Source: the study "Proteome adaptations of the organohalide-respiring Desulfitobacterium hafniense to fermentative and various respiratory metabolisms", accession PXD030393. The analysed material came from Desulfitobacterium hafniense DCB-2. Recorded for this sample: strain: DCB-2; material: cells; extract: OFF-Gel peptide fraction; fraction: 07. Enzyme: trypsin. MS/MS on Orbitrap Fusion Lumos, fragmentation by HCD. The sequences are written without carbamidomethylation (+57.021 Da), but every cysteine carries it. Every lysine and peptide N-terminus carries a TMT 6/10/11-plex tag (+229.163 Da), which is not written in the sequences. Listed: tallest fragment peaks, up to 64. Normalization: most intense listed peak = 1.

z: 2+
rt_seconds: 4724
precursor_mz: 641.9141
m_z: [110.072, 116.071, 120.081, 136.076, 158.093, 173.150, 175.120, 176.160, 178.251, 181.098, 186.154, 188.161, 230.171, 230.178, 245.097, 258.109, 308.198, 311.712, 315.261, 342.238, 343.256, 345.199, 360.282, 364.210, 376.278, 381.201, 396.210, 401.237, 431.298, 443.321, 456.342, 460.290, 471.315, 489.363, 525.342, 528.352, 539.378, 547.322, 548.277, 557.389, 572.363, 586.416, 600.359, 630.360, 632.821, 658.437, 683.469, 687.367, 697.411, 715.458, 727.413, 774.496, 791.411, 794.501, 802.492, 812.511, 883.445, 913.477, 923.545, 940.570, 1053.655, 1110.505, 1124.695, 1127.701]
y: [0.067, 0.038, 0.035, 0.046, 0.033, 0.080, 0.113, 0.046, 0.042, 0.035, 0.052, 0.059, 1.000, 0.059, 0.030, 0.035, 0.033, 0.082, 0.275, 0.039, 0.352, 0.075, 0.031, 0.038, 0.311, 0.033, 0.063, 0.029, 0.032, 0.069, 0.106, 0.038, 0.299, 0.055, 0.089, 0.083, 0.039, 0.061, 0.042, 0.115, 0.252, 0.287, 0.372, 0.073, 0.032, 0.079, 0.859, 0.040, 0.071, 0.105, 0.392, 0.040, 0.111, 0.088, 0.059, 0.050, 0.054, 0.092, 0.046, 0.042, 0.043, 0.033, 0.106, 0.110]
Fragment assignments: intact tag 230.17 | y(4) 683.47 | b(3) 600.36 | b(1) 343.26 | y(1) 376.28 | b(2) 471.32 | y(3) 586.42 | a(1) 315.26 | a(3) 572.36 | y(5)-H2O 794.50 | b(4) 697.41 | a(2) 443.32 | y(2) 489.36 | y(5) 812.51 | y(6)-NH3 923.55 | y(6) 940.57 | y(4)++ 342.24 | int QE 258.11 | int PPL 308.20
Peptide candidates:
1) LQEPPLK 99%
Molecular formula: C54[13C]8H105N11[15N]2O15
Monoisotopic mass: 1281.8062 Da
Error: +5.8 ppm
Share of listed intensity explained: 60%
Bonds covered: 6 of 6
Neutral mass: 1281.814 Da